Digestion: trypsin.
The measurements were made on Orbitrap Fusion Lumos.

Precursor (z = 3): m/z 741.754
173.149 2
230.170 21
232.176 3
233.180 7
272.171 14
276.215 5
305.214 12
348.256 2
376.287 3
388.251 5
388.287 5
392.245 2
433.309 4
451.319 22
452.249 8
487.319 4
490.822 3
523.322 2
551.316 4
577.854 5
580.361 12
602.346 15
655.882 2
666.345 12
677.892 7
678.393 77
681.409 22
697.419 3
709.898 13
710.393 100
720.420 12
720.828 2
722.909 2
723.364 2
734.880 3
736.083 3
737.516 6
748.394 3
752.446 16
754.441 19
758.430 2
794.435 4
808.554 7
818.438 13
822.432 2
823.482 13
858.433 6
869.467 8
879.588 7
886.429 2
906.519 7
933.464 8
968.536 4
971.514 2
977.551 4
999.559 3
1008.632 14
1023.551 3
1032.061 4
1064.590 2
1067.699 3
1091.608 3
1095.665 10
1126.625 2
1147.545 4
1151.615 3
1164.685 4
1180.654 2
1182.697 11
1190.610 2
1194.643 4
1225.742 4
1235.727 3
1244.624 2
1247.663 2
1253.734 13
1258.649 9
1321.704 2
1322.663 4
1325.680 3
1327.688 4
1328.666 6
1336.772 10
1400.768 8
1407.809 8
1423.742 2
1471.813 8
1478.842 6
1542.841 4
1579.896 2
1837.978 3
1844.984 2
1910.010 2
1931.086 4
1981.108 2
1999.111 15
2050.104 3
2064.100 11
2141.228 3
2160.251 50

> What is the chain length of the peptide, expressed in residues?
13 residues long.

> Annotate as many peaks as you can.
305.214 intact tag, 433.309 y1-H2O, 451.319 y1, 580.361 y2, 681.409 y3, 720.420 parent-CH4SO³⁺, 736.083 parent-NH3³⁺, 737.516 b1, 752.446 y4, 808.554 b2, 823.482 y5, 879.588 b3, 906.519 y6-CH4SO, 977.551 y7-CH4SO, 1008.632 b4, 1023.551 y7-H2O, 1064.590 y8-CH4SO, 1095.665 b5, 1151.615 y9-CH4SO, 1164.685 b6-H2O, 1182.697 b6, 1225.742 a7, 1235.727 b7-H2O, 1253.734 b7, 1336.772 b8-CH4SO, 1400.768 b8, 1407.809 b9-CH4SO, 1471.813 b9, 1478.842 b10-CH4SO, 1542.841 b10, 1579.896 b11-CH4SO

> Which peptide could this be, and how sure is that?
(tmtpro)-K(tmtpro)AAESSAM(ox)AATEK(tmtpro), 0.99

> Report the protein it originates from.
NADH dehydrogenase [ubiquinone] 1 alpha subcomplex subunit 7 (Ndufa7, Q9Z1P6), residues 80 to 92.